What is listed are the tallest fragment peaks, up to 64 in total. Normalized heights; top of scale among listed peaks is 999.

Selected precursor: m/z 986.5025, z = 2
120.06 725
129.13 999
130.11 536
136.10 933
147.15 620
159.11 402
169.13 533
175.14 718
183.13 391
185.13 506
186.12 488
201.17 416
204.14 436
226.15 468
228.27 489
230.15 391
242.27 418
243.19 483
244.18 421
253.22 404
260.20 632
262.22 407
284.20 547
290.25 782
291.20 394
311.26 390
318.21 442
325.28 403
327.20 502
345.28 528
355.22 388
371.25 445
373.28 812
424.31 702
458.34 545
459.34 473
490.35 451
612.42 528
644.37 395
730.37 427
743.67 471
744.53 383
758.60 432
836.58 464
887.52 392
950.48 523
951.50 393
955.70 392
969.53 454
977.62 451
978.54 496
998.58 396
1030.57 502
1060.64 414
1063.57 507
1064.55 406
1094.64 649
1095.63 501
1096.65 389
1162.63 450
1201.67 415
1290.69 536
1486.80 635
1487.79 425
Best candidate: IAMGLPVGAVINC(cam)ADNTGAK 0.99
Calculated mass: 1970.9918 Da
Mass error: -0.7 ppm
From protein: Large ribosomal subunit protein uL14 (A0A913XM80)
Protein's organism: Exaiptasia diaphana
Precursor neutral mass: 1970.990 Da
Order not fixed by the main ion series: I1-A2, M3-G4, P6-V7, G8-A9, N12-D15, N16-A19
Peak labels:
| m/z | ion |
|---|---|
| 147.15 | y1 |
| 490.35 | y5 |
| 950.48 | y9 |
| 1063.57 | y10 |
| 1162.63 | y11 |
| 1290.69 | y13 |
| 1486.80 | y15 |
| 185.13 | b2 |
| 373.28 | b4 |
| 129.13 | y1-18 |
| 355.22 | b4-18 |
| 977.62 | p-18(2+) |
| 951.50 | y9 iso1 |
| 1064.55 | y10 iso1 |
| 1487.79 | y15 iso1 |

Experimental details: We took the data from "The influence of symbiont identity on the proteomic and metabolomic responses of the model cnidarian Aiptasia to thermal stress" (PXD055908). Sample from Exaiptasia diaphana. Sample details: material: host tissue fraction (symbionts removed). Proteolysis was carried out with trypsin. The instrument was Orbitrap Fusion Lumos, and the fragmentation method was HCD. Low-resolution MS/MS; allow 0.5 m/z on fragment masses.